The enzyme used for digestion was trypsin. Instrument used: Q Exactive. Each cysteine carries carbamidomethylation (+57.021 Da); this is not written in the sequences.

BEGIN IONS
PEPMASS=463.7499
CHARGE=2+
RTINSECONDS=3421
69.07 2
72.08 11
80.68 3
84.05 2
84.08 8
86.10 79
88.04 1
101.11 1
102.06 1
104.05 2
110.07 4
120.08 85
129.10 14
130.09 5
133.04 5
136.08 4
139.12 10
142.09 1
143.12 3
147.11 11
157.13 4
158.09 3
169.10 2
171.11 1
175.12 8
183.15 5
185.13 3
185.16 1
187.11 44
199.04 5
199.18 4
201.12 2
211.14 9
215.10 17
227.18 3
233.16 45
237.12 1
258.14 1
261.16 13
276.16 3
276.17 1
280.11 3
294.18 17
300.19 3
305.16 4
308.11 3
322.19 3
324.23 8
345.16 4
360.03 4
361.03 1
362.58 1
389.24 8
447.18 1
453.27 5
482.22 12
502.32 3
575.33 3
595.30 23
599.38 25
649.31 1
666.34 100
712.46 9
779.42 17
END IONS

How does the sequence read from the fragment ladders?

The precursor's neutral mass is 925.485 Da, given m/z 463.7499 and charge 2+.

From the C-terminus, the y series, with water plus one proton (19.018) as its origin:
y1 175.12: +156.10 = R
y2 322.19: +147.07 = F
y3 482.22: +160.03 = C(+57.02)
y4 595.30: +113.08 = L/I
y5 666.34: +71.04 = A
y6 779.42: +113.08 = L/I
MH+ - last y ion: 147.07 = F

The spectrum is assigned to FLALCFR, calculated mass 925.484 Da. The steps do not tell L from I, so the letters chosen there are not shown by the ladders.

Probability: 99%
Peak annotations: imm(L/I) = 86.10, imm(F) = 120.08, imm(C(cam)) = 133.04, int(LA-28) = 157.13, y1-17 = 158.09, y1 = 175.12, int(LA) = 185.13, a2 = 233.16, b2 = 261.16, int(CF-28) = 280.11, y2-17 = 305.16, int(CF) = 308.11, y2 = 322.19, int(ALC) = 345.16, y3 = 482.22, y4 = 595.30, y5-17 = 649.31, y5 = 666.34, y6 = 779.42
Another precursor seems to contribute: DVLPLLEK, 2+, precursor 463.78. Ions: y1 = 147.11, b2 = 215.10, y2 = 276.16, y3 = 389.24, y4 = 502.32, y5 = 599.38, y6 = 712.46